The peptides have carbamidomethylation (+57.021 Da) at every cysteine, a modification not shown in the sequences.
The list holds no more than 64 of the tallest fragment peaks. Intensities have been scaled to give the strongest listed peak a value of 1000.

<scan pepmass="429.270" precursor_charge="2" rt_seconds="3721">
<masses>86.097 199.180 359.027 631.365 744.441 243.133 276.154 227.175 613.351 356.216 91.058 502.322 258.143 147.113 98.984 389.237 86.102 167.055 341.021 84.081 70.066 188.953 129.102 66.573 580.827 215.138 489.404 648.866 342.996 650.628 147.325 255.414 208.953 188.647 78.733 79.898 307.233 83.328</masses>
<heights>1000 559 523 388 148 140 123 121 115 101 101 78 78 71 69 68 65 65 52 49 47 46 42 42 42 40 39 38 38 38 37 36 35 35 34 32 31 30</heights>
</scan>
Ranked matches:
- LIELLEK [95%]
Calculated mass: 856.5270 Da
Matched intensity: 68%
Stretches of unproven order: none
Fragment assignments: 84.081 (imm. K-NH3), 86.097 (imm. L/I), 129.102 (y1-H2O), 147.113 (y1), 199.180 (a2), 215.138 (IE-CO internal), 227.175 (b2), 243.133 (IE internal), 258.143 (y2-H2O), 276.154 (y2), 356.216 (b3), 389.237 (y3), 502.322 (y4), 613.351 (y5-H2O), 631.365 (y5), 744.441 (y6)

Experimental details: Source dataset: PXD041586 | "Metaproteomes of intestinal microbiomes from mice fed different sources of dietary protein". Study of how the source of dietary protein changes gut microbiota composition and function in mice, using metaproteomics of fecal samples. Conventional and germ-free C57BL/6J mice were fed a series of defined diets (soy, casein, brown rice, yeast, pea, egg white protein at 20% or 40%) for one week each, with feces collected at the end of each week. Experimental condition: strain: C57BL/6J; material: feces; treatment: 20% casein protein diet. Proteins were digested with trypsin. Fragment spectra were generated by HCD and measured on Q Exactive HF.